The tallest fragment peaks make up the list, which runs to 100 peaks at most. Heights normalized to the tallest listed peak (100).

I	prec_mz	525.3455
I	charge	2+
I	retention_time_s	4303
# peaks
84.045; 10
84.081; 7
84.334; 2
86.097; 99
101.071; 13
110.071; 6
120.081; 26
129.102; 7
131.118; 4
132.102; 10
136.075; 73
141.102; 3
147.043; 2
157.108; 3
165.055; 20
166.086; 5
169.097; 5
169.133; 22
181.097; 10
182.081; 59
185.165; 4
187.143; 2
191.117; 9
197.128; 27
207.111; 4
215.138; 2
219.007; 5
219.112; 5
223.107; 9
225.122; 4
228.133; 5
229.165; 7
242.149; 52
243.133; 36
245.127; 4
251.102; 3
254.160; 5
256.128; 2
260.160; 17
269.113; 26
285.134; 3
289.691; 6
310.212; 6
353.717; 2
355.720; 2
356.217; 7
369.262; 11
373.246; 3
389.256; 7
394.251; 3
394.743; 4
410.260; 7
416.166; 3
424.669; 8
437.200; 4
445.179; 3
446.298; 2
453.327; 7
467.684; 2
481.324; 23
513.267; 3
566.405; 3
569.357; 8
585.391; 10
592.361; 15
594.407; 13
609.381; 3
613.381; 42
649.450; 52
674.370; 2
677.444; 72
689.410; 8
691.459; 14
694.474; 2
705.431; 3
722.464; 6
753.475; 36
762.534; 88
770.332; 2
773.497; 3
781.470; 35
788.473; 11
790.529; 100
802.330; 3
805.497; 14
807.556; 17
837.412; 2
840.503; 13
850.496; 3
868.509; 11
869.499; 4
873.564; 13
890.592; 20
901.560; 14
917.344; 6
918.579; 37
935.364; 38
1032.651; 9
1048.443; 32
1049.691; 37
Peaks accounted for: Q-NH3 immonium (84.045); K-NH3 immonium (84.081); L/I immonium (86.097); Q immonium (101.071); y1 (132.102); y2-H2O (242.149); y2-NH3 (243.133); b2 (254.160); y2 (260.160); b5++ (289.691); internal-PVL (310.212); y3-NH3 (356.217); y3 (373.246); a4 (453.327); b4 (481.324); y5 (569.357); a6 (649.450); b6 (677.444); a7 (762.534); b7-NH3 (773.497); b7 (790.529); a8 (890.592); b8-NH3 (901.560); b8 (918.579)
Candidate: RPKVPVLQL [secure, 99%]
Precursor mass error: +0.7 ppm | Bonds covered: 6 of 8 | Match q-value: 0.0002 | From protein: Methionine--tRNA ligase, cytoplasmic (MARS1, P56192) | Location: 45-53 | Precursor neutral mass: 1048.676 Da | Stretches of unproven order: R1-P2, K3-V4

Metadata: This one is from Homo sapiens. Conditions of this sample: extract: MHC class I immunoprecipitated peptides. The peptides under study were measured in the absence of a protease digestion step. Acquisition instrument: orbitrap.